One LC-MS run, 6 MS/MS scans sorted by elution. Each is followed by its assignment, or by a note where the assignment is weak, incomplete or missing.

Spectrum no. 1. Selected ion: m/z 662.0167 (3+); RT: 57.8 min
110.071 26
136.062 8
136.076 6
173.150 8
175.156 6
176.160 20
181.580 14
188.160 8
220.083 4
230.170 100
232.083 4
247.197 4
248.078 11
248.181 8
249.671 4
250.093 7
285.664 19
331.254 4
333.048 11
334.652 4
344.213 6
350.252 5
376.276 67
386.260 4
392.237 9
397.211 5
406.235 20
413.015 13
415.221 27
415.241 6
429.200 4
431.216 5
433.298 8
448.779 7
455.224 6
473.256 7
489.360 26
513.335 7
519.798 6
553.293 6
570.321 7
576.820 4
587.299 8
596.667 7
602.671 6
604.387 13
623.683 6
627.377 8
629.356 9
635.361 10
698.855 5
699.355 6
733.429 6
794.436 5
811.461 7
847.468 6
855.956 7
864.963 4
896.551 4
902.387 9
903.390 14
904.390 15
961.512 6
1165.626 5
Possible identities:
#1 (tmt)-S(ph)RDIQINNEDIK(tmt) with an M+1 precursor (prob. 99%)
Elemental formula: C75[13C]8H142N21[15N]2O30P
Calculated mass: 1982.0240 Da
Cleavages seen: 8 of 11
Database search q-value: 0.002
Ions assigned:
- 230.17: tag ion
- 376.28: y1
- 489.36: y2
- 406.24: b5-H3PO4 2+
- 285.66: b3-H3PO4 2+
- 604.39: y3
- 811.46: b5-H3PO4
- 570.32: b3-H3PO4
- 519.80: b7-H3PO4 2+
- 733.43: y4
- 699.36: b10-H3PO4 2+ isotope
- 961.51: y6
- 455.22: b5 2+
- 847.47: y5
- 698.86: b10-H3PO4 2+
- 576.82: b8-H3PO4 2+
- 334.65: b3 2+

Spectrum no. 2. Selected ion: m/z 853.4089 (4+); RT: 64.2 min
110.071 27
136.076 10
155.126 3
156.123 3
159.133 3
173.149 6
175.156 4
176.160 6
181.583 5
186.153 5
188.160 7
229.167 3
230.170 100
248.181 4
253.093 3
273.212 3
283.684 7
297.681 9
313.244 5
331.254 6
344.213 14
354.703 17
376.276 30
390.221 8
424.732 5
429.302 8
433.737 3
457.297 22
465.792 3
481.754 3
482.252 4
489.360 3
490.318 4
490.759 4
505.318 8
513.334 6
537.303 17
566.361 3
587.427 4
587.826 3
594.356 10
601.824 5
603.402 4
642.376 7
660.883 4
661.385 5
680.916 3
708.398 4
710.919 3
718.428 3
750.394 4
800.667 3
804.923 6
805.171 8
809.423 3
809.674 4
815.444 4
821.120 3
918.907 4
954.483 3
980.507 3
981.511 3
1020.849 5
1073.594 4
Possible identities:
#1 (tmt)-NIHNASNVYS(ph)DGS(ph)NQVVENK(tmt)DEK(tmt) with an M+2 precursor (prob. 25%)
#2 (tmt)-NIHNASNVY(ph)SDGS(ph)NQVVENK(tmt)DEK(tmt) with an M+2 precursor (prob. 25%)
#3 (tmt)-NIHNASNVY(ph)S(ph)DGSNQVVENK(tmt)DEK(tmt) with an M+2 precursor (prob. 25%)
Ions assigned under the best match:
- 230.17: tag ion
- 376.28: y1
- 110.07: imm H
- 457.30: b2
- 354.70: b4 2+
- 344.21: b1
- 594.36: b3
- 136.08: imm Y
- 297.68: b3 2+
- 505.32: y2
- 390.22: b5 2+
- 429.30: a2
- 424.73: b6-H2O 2+
- 708.40: b4
- 490.76: b7 2+
- 482.25: b7-H2O 2+ isotope
- 981.51: b7 isotope
- 433.74: b6 2+
- 566.36: a3
- 481.75: b7-H2O 2+
- 980.51: b7

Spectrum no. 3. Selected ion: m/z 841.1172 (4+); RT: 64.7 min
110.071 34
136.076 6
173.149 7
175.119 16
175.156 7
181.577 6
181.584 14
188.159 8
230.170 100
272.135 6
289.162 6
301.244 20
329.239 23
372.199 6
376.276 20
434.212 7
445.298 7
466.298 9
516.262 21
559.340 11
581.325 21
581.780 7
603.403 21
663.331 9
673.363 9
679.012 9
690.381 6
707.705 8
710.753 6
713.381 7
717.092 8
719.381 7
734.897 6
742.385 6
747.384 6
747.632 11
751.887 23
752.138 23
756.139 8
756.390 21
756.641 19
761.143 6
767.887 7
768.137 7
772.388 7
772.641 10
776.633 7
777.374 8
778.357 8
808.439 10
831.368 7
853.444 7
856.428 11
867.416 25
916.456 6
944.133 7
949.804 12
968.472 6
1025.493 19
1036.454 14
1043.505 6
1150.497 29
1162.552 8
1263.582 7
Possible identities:
#1 (tmt)-VHDNGDC(cam)LSRK(tmt)ENS(ph)INS(ph)S(ph)TLM(ox)NR (prob. 15%)
#2 (tmt)-VHDNGDC(cam)LS(ph)RK(tmt)ENSINS(ph)S(ph)TLM(ox)NR (prob. 10%)
#3 (tmt)-VHDNGDC(cam)LS(ph)RK(tmt)ENS(ph)INSS(ph)TLM(ox)NR (prob. 10%)
#4 (tmt)-VHDNGDC(cam)LS(ph)RK(tmt)ENS(ph)INS(ph)STLM(ox)NR (prob. 10%)
Ions assigned under the best match:
- 230.17: tag ion
- 110.07: imm H
- 867.42: b6
- 329.24: b1
- 581.33: b3
- 301.24: a1
- 175.12: y1
- 466.30: b2
- 434.21: b6 2+
- 372.20: y3-CH4SO
- 272.14: y2-NH3
- 289.16: y2

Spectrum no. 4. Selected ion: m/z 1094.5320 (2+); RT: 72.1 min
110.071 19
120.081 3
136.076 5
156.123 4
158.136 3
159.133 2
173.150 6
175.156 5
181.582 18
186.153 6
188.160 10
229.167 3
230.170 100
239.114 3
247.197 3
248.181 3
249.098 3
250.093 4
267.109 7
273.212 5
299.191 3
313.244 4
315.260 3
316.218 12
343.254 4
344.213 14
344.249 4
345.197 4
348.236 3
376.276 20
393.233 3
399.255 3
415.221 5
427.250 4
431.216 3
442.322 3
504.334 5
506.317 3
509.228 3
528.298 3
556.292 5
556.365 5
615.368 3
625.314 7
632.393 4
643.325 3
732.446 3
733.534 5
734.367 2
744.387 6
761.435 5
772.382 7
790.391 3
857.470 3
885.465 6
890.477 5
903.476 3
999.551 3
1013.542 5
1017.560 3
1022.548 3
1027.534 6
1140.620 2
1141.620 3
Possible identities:
#1 (tmt)-NM(ox)ES(ph)FIIHEEQQK(tmt) with an M+1 precursor (prob. 99%)
Elemental formula: C86[13C]8H150N21[15N]2O32PS
Calculated mass: 2186.0485 Da
Cleavages seen: 8 of 12
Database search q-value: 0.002
Ions assigned:
- 230.17: tag ion
- 376.28: y1
- 110.07: imm H
- 344.21: b1
- 316.22: a1
- 1027.53: y6
- 504.33: y2
- 890.48: y5
- 556.29: b3-CH4SO
- 761.44: y4
- 632.39: y3
- 427.25: b2-CH4SO
- 120.08: imm F
- 615.37: y3-NH3
- 1141.62: y7 isotope
- 1140.62: y7

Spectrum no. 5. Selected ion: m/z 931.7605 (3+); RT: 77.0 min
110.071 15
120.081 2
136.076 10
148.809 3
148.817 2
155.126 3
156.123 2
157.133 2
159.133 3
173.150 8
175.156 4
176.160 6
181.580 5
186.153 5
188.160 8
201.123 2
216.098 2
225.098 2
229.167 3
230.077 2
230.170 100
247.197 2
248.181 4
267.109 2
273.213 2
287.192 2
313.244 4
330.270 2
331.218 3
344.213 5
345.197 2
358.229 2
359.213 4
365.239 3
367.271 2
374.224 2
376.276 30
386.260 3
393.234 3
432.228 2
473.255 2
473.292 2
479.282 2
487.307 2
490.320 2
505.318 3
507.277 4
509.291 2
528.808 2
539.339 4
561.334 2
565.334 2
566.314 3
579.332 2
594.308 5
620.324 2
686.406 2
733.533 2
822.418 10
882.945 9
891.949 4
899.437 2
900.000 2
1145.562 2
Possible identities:
#1 (tmt)-YNSIDY(ph)MSNC(cam)DEEEK(tmt)K(tmt) with an M+1 precursor (prob. 20%)
#2 (tmt)-YNSIDYMS(ph)NC(cam)DEEEK(tmt)K(tmt) with an M+1 precursor (prob. 15%)
#3 (tmt)-YNSIDYMS(ph)N(deam)C(cam)DEEEK(tmt)K(tmt) (prob. 10%)
Ions assigned under the best match:
- 230.17: tag ion
- 376.28: y1
- 136.08: imm Y
- 822.42: b5
- 594.31: b3
- 507.28: b2
- 393.23: b1
- 365.24: a1
- 566.31: a3
- 487.31: y4-H2O 2+
- 733.53: y2
- 367.27: y2 2+
- 479.28: a2

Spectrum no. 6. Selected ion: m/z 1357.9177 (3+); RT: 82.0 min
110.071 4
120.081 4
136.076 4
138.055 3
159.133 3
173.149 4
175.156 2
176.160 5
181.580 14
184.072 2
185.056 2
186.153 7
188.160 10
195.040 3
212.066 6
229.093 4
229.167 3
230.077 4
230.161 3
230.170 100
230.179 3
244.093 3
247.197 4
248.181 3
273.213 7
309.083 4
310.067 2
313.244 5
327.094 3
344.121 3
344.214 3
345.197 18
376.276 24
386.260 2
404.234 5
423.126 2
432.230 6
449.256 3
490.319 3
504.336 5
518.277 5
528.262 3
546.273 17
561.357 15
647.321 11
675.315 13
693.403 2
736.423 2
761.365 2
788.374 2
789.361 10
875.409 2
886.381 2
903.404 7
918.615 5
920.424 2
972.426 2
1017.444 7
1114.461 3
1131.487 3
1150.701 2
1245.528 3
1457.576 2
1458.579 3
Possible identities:
#1 (tmt)-DSNENNNNNNDVENDNFNDS(ph)SFS(ph)YK(tmt)GQK(tmt) with an M+1 precursor (prob. 50%)
#2 (tmt)-DSNENNNNNNDVENDNFNDSS(ph)FS(ph)YK(tmt)GQK(tmt) with an M+1 precursor (prob. 30%)
#3 (tmt)-DSNENNNNNNDVENDNFNDS(ph)S(ph)FSYK(tmt)GQK(tmt) with an M+1 precursor (prob. 10%)
Ions assigned under the best match:
- 230.17: tag ion
- 376.28: y1
- 345.20: b1
- 546.27: b3
- 561.36: y3
- 675.32: b4
- 647.32: a4
- 789.36: b5
- 903.40: b6
- 1017.44: b7
- 432.23: b2
- 518.28: a3
- 918.62: y4
- 504.34: y2
- 404.23: a2
- 120.08: imm F
- 136.08: imm Y
- 1131.49: b8
- 344.12: internal NND
- 1114.46: b8-NH3
- 528.26: b3-H2O
- 1245.53: b9
- 1458.58: b11-NH3 isotope
- 761.37: a5
- 875.41: a6
- 1457.58: b11-NH3
- 886.38: b6-NH3
- 1150.70: y6-H3PO4

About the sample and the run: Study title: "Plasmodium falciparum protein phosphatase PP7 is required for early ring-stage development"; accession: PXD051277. The material is from Plasmodium falciparum 3D7. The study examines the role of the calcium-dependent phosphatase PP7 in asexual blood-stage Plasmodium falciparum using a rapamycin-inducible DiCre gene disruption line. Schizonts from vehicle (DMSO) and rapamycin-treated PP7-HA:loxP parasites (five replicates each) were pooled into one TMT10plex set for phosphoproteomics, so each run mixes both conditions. Sample conditions: strain: 3D7 DiCre PP7-HA:loxP; material: schizonts (saponin-lysed parasite pellet); medium: RPMI 1640 with Albumax II in human erythrocytes; extract: SMOAC phosphopeptide enrichment, basic reversed-phase fractionation; tmt channels: vehicle (DMSO) vs rapamycin-induced PP7 disruption, 5 each; fraction: fraction 4. Digestion protease: trypsin. Spectra from Orbitrap Eclipse, fragmentation method HCD.